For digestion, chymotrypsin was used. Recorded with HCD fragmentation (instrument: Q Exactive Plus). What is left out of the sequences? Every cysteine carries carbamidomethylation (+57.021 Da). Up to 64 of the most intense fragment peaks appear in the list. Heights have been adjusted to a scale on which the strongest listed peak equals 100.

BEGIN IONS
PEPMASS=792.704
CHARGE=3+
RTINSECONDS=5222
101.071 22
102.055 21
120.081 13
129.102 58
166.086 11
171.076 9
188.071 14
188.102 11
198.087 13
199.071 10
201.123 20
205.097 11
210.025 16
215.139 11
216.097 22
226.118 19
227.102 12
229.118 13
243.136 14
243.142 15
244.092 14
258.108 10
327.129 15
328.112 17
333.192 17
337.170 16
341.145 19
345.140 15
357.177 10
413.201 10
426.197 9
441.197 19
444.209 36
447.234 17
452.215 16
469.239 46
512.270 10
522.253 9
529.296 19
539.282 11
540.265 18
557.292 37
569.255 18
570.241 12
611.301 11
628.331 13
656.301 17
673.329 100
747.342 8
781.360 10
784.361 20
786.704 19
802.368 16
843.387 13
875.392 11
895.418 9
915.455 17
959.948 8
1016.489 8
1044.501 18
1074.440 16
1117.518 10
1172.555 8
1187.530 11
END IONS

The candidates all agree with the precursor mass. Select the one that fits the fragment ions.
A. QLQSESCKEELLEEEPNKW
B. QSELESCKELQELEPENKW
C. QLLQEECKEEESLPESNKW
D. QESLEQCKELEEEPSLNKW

Choice B, QSELESCKELQELEPENKW. Totals of matched b and y ions: 7 for A, 14 for B, 3 for C and 8 for D.

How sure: 0.99
Fragment assignments: y(1)+ +W at 205.097, y(2)+ +K at 333.192, y(3)+ +N at 447.234, y(5)+ +PE at 673.329, y(5)++ at 337.170, y(6)+ +E at 802.368, y(7)+ +L at 915.455, y(8)+ +E at 1044.501, y(9)+ +Q at 1172.555, y(14)++ at 895.418, y(15)++ +E at 959.948, y(16)++ +L at 1016.489, b(2)+ +QS at 216.097, b(3)+ +E at 345.140, y(6)-H2O+ at 784.361, b(2)-H2O+ at 198.087, b(2)-NH3+ at 199.071, b(3)-H2O+ at 327.129, b(3)-NH3+ at 328.112, b(4)-NH3+ at 441.197, b(5)-H2O+ at 569.255, b(5)-NH3+ at 570.241, b(9)-NH3+ at 1074.440, b(10)-NH3+ at 1187.530, b(14)-H2O++ at 843.387, a(1)+ at 101.071, a(2)+ at 188.102, prec-H2O+++ at 786.704, int EL-CO at 215.139, int EP at 227.102, int EL at 243.136, int EN at 244.092, int QE at 258.108, int PEN at 341.145, int PENK at 469.239, E immonium at 102.055